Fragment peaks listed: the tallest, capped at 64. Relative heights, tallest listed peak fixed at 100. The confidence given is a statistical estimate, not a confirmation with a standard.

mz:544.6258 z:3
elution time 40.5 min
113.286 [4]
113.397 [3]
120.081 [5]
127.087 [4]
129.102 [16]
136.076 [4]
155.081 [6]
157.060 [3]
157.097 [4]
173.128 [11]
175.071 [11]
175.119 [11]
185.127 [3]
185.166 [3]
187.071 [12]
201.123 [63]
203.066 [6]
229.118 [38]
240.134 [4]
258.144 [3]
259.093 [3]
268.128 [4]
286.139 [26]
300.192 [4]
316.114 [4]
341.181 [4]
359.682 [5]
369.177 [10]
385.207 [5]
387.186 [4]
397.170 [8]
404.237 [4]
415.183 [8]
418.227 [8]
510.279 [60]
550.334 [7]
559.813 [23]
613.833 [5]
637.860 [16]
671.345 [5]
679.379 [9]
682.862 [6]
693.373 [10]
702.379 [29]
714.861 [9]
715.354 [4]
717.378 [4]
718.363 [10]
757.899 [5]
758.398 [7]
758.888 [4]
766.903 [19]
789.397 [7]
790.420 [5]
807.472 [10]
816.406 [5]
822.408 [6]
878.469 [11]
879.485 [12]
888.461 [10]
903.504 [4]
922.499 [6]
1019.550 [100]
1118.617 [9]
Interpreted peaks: y1 +R at 175.119; y4 +YVL at 550.334; y5 +E at 679.379; y6 +K at 807.472; y6^2 at 404.237; y7 +D at 922.499; y8 +P at 1019.550; y8^2 at 510.279; y9 +V at 1118.617; y9^2 at 559.813; y11^2 +GV at 637.860; y12^2 +E at 702.379; y13^2 +E at 766.903; b2 +VE at 229.118; b4 +EG at 415.183; y12-H2O^2 at 693.373; y13-H2O^2 at 757.899; b4-H2O at 397.170; a2 at 201.123; a4 at 387.186; GV-CO internal at 129.102; GV internal at 157.097; EG internal at 187.071; KE-H2O internal at 240.134; KE internal at 258.144; EE internal at 259.093; EGV-H2O internal at 268.128; EGV internal at 286.139; EEG internal at 316.114; PDK internal at 341.181; EGVV internal at 385.207; immonium Y at 136.076; y13-H2O^2 M+1 at 758.398
Best candidate: VEEGVVPDKEYVLR, confident, 99%
Modifications: none
Precursor mass error: -0.7 ppm
Backbone bonds with an ion: 11 of 13
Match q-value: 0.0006
Neutral mass: 1630.856 Da

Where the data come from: organism=Rattus norvegicus. Sample details: material: decellularized polycaprolactone fiber reinforced biotube. Digestion was done with trypsin. Which instrument and fragmentation? Orbitrap Fusion and HCD.